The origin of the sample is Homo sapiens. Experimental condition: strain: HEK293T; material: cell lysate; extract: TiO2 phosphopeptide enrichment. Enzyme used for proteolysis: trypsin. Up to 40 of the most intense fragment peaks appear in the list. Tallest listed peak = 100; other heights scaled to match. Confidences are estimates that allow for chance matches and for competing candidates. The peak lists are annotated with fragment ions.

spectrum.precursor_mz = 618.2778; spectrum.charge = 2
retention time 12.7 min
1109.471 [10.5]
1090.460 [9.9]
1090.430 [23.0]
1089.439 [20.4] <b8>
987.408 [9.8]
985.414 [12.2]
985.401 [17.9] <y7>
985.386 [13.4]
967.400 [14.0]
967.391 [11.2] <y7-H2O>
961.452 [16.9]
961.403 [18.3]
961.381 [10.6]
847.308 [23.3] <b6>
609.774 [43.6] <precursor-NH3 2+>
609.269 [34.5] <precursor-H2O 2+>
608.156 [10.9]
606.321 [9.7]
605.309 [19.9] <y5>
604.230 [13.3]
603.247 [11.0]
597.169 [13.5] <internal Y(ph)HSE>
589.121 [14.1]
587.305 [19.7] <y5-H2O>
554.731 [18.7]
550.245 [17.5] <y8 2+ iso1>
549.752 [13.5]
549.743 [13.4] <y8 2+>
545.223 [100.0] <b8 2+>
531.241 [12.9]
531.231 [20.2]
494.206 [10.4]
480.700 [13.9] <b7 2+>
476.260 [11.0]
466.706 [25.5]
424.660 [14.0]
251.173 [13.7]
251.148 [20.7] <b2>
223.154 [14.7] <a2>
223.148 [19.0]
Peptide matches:
1. HIY(ph)HSELEK, probability 0.99
Mods: phosphorylation on Y3; Calculated mass: 1234.5384 Da; Cleavages seen: 6 of 8; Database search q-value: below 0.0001; Protein match: Pre-B-cell leukemia transcription factor 2 (PBX2, P40425); Residues: 170-178; Taxon: Homo sapiens; Observed mass: 1234.541 Da; Residues the ladder does not order: Y3-H4, S5-E6